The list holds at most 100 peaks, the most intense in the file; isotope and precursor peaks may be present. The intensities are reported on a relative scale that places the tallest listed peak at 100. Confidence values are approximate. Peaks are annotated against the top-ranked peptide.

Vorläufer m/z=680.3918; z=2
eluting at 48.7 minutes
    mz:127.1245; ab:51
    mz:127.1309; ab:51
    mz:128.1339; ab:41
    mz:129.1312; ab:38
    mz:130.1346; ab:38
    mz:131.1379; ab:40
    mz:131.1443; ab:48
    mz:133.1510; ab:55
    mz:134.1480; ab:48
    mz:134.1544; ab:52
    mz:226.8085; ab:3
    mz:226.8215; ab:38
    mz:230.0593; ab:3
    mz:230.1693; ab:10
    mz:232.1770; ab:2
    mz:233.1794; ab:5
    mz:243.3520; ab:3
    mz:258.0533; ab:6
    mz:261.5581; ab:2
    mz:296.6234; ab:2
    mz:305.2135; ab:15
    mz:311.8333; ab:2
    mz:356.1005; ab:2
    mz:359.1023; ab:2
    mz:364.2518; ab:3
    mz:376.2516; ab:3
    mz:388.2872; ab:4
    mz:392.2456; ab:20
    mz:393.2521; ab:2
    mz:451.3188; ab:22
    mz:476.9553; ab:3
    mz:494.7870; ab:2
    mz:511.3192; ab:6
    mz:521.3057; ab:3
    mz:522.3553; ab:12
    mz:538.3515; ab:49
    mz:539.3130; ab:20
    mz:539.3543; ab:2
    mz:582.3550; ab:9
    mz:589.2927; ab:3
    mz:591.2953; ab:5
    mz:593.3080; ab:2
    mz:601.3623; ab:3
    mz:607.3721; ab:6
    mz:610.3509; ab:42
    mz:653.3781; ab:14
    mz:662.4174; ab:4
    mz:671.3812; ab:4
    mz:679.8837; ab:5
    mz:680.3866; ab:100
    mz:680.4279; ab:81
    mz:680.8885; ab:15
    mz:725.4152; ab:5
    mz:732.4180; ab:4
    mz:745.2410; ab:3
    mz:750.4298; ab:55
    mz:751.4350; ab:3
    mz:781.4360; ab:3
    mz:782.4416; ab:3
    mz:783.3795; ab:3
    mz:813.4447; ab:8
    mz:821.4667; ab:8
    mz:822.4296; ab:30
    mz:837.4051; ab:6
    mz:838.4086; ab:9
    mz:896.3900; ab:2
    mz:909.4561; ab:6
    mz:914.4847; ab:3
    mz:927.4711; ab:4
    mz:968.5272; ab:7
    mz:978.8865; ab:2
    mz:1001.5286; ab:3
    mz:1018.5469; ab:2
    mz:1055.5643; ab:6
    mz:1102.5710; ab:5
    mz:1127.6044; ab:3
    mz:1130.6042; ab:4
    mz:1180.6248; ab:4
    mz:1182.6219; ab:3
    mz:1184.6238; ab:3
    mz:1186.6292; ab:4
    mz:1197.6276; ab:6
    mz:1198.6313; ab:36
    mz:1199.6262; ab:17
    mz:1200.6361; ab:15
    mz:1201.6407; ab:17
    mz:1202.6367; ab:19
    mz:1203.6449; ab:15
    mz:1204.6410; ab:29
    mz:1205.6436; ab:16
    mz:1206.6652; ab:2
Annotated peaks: 127.12 tag reporter, 127.13 tag reporter, 128.13 tag reporter, 129.13 tag reporter, 130.13 tag reporter, 131.14 tag reporter, 131.14 tag reporter, 133.15 tag reporter, 134.15 tag reporter, 134.15 tag reporter, 305.21 intact tag, 364.25 a_1, 392.25 b_1, 393.25 b_1 isotope, 451.32 y_1, 511.32 a_2, 521.31 b_2-H2O, 538.35 y_2, 539.31 b_2, 539.35 y_2 isotope, 582.36 a_3, 610.35 b_3, 653.38 y_3, 671.38 p-H2O++, 680.39 p++, 680.89 p++ isotope, 732.42 y_4-H2O, 750.43 y_4, 751.44 y_4 isotope, 821.47 y_5, 822.43 b_5, 909.46 b_6, 968.53 y_6
Likeliest peptide: (tmtpro)-SFAPN(deam)SK(tmtpro) (secure, 99%)
Elemental formula: C49[13C]14H100N10[15N]4O18; Precursor mass error: -0.0 ppm; Matched intensity: 66%; Bonds covered: 6 of 6; Protein's organism: Bdellovibrio bacteriovorus

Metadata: Proteolysis: trypsin. Analysis was carried out on Orbitrap Fusion Lumos.